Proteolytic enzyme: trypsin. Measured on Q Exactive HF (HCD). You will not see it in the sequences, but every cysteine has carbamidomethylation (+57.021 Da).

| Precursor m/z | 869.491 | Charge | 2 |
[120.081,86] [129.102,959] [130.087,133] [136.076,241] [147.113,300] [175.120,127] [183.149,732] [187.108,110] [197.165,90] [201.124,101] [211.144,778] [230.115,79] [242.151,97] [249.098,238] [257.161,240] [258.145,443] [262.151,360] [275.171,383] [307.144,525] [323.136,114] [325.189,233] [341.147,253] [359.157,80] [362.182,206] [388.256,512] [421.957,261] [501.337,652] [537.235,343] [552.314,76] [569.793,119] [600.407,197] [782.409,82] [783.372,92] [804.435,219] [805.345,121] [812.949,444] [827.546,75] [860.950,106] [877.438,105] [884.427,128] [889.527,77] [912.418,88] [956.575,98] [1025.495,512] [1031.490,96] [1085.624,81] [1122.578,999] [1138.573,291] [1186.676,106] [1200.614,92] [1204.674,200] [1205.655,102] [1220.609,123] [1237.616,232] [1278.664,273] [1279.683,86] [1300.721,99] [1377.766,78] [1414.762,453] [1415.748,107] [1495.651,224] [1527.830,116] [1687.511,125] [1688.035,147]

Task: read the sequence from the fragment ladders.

Charge 2+ and m/z 869.491 put the neutral mass of the precursor at 1736.967 Da.

With water plus a proton (19.018) as the starting point, the y ladder from the C-terminus reads:
y1 147.113: +128.095 = K
y2 275.171: +128.058 = Q
y3 388.256: +113.085 = L/I
y4 501.337: +113.081 = L/I
y5 600.407: +99.070 = V
y7 827.546: +227.139 = a gap that fits A + R, or L/I + N, or Q + V (order open)
y8 956.575: +129.029 = E
y9 1085.624: +129.049 = E
y10 1186.676: +101.052 = T
y11 1300.721: +114.045 = N
y12 1414.762: +114.041 = N
y13 1527.830: +113.068 = L/I
From the last y ion to the intact peptide (MH+): 210.14 = a gap that fits L/I + P (order open)

Series: b; read from: N-terminus; start: a proton (1.007):
b2 211.144: +210.137 = a gap that fits L/I + P (order open)
b(n) 552.314: +341.170 = a stretch of undetermined residues
b(n) 782.409: +230.095 = a gap that fits E + T, or M + V (order open)
b(n) 1025.495: +243.086 = a gap that fits D + Q, or E + N, or G + W (order open)
b(n) 1138.573: +113.078 = L/I

Joining the ladders at b 1025.495 and y 827.546: 114.06 = N

That gives (210.137 Da)LNNTEENLVLLQK; these steps do not settle the rest. L = Leu or Ile.

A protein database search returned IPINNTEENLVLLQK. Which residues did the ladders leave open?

210.137: IP, 210.137 by calculation
The peptide's calculated mass is 1736.967 Da.

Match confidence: high, 99%
What each peak is:
129.102 y1-H2O
130.087 y1-NH3
147.113 y1
183.149 a2
211.144 b2
242.151 int(LQ)
257.161 y2-H2O
258.145 y2-NH3
275.171 y2
325.189 int(PIN)
388.256 y3
501.337 y4
552.314 b5
600.407 y5
782.409 b7
804.435 y14-NH3^2
812.949 y14^2
827.546 y7
956.575 y8
1025.495 b9
1085.624 y9
1138.573 b10
1186.676 y10
1220.609 b11-NH3
1300.721 y11
1414.762 y12
1527.830 y13